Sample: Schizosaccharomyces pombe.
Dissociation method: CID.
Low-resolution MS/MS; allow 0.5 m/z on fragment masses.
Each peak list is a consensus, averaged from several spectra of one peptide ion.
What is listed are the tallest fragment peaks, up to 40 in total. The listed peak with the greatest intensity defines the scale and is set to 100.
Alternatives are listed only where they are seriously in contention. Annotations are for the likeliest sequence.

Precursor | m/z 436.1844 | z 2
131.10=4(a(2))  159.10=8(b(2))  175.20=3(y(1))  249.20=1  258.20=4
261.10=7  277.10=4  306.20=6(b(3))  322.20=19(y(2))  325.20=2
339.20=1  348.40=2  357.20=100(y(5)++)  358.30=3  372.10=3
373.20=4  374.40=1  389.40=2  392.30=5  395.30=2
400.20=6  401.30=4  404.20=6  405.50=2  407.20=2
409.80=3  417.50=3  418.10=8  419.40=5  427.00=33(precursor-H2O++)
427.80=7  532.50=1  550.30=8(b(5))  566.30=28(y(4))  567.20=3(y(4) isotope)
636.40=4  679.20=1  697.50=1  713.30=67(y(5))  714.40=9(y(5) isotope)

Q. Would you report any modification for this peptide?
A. Modified: yes (oxidation on M6).

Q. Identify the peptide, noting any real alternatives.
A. SAFEDM[Oxidation]R
Assignment confidence: 99%

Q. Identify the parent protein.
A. Fatty acid synthase subunit beta (fas1, Q9UUG0), residues 1807 to 1813.